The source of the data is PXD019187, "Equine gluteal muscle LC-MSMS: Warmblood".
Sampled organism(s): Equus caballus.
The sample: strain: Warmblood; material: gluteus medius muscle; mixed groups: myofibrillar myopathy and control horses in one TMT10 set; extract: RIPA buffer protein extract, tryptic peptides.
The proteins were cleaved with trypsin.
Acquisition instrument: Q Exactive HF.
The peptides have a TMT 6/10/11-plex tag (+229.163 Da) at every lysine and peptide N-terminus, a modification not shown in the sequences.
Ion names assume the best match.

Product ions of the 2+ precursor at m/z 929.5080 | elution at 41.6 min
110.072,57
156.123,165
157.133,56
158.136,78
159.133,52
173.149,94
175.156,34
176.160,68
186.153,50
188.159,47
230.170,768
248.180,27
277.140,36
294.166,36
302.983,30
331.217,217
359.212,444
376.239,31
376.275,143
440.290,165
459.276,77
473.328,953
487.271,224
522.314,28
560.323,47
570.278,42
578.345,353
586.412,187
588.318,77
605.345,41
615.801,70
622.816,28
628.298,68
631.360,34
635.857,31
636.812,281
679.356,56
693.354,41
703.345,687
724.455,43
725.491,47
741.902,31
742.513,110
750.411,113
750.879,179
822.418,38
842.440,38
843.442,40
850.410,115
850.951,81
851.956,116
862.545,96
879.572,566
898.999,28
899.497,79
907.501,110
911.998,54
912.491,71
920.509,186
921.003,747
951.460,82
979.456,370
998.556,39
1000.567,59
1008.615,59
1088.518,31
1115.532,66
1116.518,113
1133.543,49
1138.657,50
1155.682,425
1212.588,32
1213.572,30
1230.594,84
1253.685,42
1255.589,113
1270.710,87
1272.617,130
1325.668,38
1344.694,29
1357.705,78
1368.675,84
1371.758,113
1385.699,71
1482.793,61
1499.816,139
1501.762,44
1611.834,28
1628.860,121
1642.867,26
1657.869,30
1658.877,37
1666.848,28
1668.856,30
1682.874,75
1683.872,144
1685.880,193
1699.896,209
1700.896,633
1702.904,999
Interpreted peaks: {"y1": 376.275, "y2": 473.328, "y3": 586.412, "y4": 742.513, "y5": 879.572, "y5^2": 440.290, "y6": 1008.615, "y7": 1155.682, "y7^2": 578.345, "y8": 1270.710, "y8^2": 635.857, "y9": 1371.758, "y10": 1499.816, "y10^2": 750.411, "b1": 359.212, "b2": 487.271, "b3": 588.318, "b4": 703.345, "b5": 850.410, "b6": 979.456, "b7": 1116.518, "b8": 1272.617, "b8^2": 636.812, "b9": 1385.699, "b9^2": 693.354, "y4-NH3": 725.491, "y5-NH3": 862.545, "y7-NH3": 1138.657, "y8-NH3": 1253.685, "y10-NH3": 1482.793, "y10-NH3^2": 741.902, "b8-NH3": 1255.589, "b8-NH3^2": 628.298, "b9-NH3": 1368.675, "a1": 331.217, "a2": 459.276, "a3": 560.323, "a5": 822.418, "a6": 951.460, "a7": 1088.518, "a9": 1357.705, "p-H2O^2": 920.509, "p-NH3^2": 921.003, "int(HR)": 294.166, "int(FEHR)": 570.278, "imm. H": 110.072, "cleaved tag": 230.170}
Best candidate: EQTDFEHRIPK
Confidence: 0.99
Modifications: only the fixed ones
Elemental formula: C77[13C]8H134N20[15N]2O24
Theoretical neutral mass: 1857.0150 Da
Precursor mass error: -7.3 ppm
Explained intensity: 65%
Cleavages seen: 10 of 10
Protein match: ATP-dependent 6-phosphofructokinase, muscle type (PFKM, Q867C9)
Location: 728-738
Taxon: Equus caballus
Neutral mass: 1857.001 Da
Residues the ladder does not order: none